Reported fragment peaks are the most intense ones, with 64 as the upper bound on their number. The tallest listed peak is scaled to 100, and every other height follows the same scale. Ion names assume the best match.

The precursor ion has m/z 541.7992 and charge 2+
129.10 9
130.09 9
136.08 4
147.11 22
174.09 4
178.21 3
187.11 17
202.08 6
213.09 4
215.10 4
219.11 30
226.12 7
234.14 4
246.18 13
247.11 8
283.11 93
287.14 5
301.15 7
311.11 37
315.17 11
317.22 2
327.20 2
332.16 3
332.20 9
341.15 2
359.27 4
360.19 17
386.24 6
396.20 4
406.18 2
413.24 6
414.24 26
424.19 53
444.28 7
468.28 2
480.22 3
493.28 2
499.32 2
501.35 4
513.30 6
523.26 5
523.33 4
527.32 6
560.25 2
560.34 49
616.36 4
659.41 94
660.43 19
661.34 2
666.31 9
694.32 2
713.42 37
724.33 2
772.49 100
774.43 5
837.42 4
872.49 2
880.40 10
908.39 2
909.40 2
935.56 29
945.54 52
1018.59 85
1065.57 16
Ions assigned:
* 129.10 = y1-H2O
* 130.09 = y1-NH3
* 136.08 = immonium Y
* 147.11 = y1
* 187.11 = int VS
* 202.08 = int SN
* 246.18 = y2
* 247.11 = b2-CH4SO
* 283.11 = a2
* 301.15 = int VSN
* 311.11 = b2
* 315.17 = int SNL
* 327.20 = int NLV
* 359.27 = y3
* 360.19 = b3-CH4SO
* 396.20 = a3
* 406.18 = b3-H2O
* 414.24 = int IVSN
* 424.19 = b3
* 468.28 = y8++
* 523.26 = b4
* 560.34 = y5
* 659.41 = y6
* 724.33 = b6
* 772.49 = y7
* 837.42 = b7
* 872.49 = b8-CH4SO
* 935.56 = y8
Leading candidate: M(+15.99)YIVSNLVK, confident, 99%
Molecular formula: C49H83N11O14S
Mass error: -0.3 ppm
Share of listed intensity explained: 63%
Cleavages seen: 7 of 8
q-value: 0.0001
Protein match: CDGSH iron-sulfur domain-containing protein 2 homologue (LOC113500730, A0A7E5W9P6)
Position in protein: 1-9
Taxon: Trichoplusia ni
Order taken from the database: S5-N6

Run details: Species listed for the study: Spodoptera frugiperda and Trichoplusia ni. Conditions of this sample: strain: High Five; material: cells; extract: tryptic peptides, high pH reversed-phase prefractionated; method: MaxQuant Andromeda peak list, HCD FTMS. Protein cleavage by trypsin. Fragments with a clear isotope pattern were recalculated as singly charged ions.